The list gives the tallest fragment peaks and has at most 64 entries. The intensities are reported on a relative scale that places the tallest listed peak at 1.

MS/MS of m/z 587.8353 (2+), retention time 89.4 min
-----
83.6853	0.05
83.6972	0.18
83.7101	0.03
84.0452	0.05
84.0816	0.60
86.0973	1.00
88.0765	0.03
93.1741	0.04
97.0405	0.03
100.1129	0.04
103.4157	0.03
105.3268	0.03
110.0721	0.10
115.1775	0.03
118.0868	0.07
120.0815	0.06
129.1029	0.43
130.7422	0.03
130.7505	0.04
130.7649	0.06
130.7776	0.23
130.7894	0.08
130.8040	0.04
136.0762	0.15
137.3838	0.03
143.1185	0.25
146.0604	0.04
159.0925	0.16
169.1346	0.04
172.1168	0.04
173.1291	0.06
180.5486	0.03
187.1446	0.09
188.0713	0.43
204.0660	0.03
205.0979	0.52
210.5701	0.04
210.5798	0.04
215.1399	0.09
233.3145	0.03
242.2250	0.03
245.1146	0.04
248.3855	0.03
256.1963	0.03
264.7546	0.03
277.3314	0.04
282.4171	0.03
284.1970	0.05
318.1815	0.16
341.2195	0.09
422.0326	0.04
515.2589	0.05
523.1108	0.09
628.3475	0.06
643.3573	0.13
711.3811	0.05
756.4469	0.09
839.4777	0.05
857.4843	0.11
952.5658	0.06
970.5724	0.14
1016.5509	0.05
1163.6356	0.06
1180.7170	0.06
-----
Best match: KTLYHITLW
Estimated probability: 0.98
Other possibilities: -
Mods: none
Theoretical neutral mass: 1173.6546 Da
Precursor mass error: +1.2 ppm
Intensity explained: 48%
Bond coverage: 4 of 8
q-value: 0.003
Taxon: Homo sapiens
Neutral mass: 1173.656 Da
Residues whose order the peaks leave open: K1-H5
Fragment assignments:
84.08 Imm-K-NH3
86.10 Imm-L/I
110.07 Imm-H
136.08 Imm-Y
159.09 Imm-W
205.10 y(1)
318.18 y(2)
515.26 internal-TLYH
643.36 b(5)
756.45 b(6)
839.48 b(7)-H2O
857.48 b(7)
952.57 b(8)-H2O
970.57 b(8)

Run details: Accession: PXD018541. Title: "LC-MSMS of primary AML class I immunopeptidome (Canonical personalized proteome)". Sample origin: Homo sapiens. Recorded for this sample: material: leukemic blasts; clinical group: acute myeloid leukemia; extract: MHC class I peptides. Was there a digestion step? No, the peptides were measured without protease treatment. MS instrument: Q Exactive HF.